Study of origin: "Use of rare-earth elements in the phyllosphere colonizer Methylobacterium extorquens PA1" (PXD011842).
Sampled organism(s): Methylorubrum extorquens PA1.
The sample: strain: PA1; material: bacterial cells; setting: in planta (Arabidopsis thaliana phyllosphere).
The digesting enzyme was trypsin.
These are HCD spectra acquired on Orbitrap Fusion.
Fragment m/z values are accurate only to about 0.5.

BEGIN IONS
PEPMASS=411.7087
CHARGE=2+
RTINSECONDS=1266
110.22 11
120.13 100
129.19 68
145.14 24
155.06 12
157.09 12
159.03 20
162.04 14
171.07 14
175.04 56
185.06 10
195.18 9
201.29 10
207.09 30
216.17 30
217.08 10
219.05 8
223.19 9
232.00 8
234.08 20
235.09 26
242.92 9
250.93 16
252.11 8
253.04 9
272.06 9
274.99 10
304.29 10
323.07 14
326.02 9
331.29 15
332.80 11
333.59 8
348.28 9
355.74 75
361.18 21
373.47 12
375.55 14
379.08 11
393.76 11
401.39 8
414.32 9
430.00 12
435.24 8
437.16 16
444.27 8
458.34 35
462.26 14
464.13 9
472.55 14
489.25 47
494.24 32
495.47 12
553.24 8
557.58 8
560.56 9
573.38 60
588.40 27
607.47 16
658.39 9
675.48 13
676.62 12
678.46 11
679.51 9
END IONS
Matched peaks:
175.04 y1 +R
304.29 y2 +E
361.18 y3 +G
489.25 y4 +Q
588.40 y5 +V
675.48 y6 +S
235.09 b2 +FS
462.26 b4 +VQ
157.09 y1-H2O
444.27 b4-H2O
207.09 a2
Rank 1: FSVQGER
Chance of being right: 0.99
Alternative assignments: nothing close
Precursor error: -0.4 ppm
Intensity explained: 22%
Bond coverage: 6 of 6
Observed mass: 821.403 Da
Stretches of unproven order: none